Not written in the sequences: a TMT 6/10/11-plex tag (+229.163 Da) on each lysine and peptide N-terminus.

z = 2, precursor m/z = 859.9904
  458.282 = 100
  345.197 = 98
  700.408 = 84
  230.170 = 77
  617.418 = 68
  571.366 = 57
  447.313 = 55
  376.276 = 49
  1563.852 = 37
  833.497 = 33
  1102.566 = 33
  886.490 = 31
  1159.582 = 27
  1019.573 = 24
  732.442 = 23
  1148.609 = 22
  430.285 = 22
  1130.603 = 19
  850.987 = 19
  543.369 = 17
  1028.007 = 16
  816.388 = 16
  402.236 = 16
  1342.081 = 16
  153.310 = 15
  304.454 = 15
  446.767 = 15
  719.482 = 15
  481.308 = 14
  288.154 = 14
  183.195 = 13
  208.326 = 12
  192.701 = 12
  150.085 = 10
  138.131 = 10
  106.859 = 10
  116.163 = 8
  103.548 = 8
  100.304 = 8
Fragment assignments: 230.17 (whole tag), 345.20 (b1), 376.28 (y1), 430.29 (a2), 447.31 (y2), 458.28 (b2), 543.37 (a3), 571.37 (b3), 617.42 (y4), 700.41 (b4), 732.44 (y5), 833.50 (y6), 850.99 (precursor-H2O^2), 886.49 (b5), 1019.57 (y7), 1102.57 (b7), 1130.60 (y8-H2O), 1148.61 (y8), 1159.58 (b8)
Sequence: DLIEWTDGIAK
Estimated confidence: 99%
Modifications: only the fixed ones | Monoisotopic mass: 1717.9656 Da | Precursor mass error: +0.4 ppm | Cleavages seen: 10 of 10 | Neutral mass: 1717.966 Da | Residues whose order the peaks leave open: none

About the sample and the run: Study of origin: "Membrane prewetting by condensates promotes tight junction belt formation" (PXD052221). Source species: Canis lupus familiaris. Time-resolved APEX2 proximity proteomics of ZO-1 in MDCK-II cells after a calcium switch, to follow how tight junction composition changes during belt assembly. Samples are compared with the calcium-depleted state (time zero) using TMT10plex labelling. Sample conditions: strain: MDCK-II. For digestion, trypsin was used. Run on Orbitrap Fusion Lumos.